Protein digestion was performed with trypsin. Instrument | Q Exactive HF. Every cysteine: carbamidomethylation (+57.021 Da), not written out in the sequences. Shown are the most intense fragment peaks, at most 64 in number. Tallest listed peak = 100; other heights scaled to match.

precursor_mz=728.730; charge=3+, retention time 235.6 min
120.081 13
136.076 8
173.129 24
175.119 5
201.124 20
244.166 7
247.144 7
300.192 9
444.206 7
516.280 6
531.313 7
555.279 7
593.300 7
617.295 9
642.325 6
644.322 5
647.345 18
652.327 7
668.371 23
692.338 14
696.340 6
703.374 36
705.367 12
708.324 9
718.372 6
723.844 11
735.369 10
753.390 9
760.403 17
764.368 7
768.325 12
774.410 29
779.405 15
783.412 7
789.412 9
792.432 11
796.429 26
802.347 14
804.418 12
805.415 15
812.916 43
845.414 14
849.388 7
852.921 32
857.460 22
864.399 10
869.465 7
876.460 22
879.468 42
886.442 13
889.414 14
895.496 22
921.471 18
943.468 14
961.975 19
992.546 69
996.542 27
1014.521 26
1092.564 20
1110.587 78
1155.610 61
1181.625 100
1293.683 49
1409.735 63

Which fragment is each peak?
| m/z | ion |
|---|---|
| 244.166 | y2 +PK |
| 531.313 | y5 +SLS |
| 668.371 | y6 +H |
| 796.429 | y7 +Q |
| 895.496 | y8 +V |
| 996.542 | y9 +T |
| 1110.587 | y10 +N |
| 1181.625 | y11 +A |
| 1409.735 | y13 +DL |
| 705.367 | y13 2+ |
| 812.916 | y15 2+ +SQ |
| 869.465 | y16 2+ +L |
| 201.124 | b2 +TV |
| 300.192 | b3 +V |
| 779.405 | y7-NH3 |
| 760.403 | y14-H2O 2+ |
| 173.129 | a2 |
| 247.144 | internal VF |
| 444.206 | internal LSQD |
| 120.081 | F immonium |

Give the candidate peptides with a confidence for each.
TVVFLSQDLANTVQHSLSPK
Conf.: 0.99

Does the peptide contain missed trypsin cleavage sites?
Zero missed sites.

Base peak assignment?
The peak at m/z 1181.625 belongs to y11, i.e. the last 11 residues (ANTVQHSLSPK), charge 1+.

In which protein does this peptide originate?
Putative transmembrane protein (BN1205_024480, B9PGY5, Toxoplasma gondii), residues 360 to 379.

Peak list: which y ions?
y2, y5, y6, y7, y8, y9, y10, y11, y13, y15 and y16.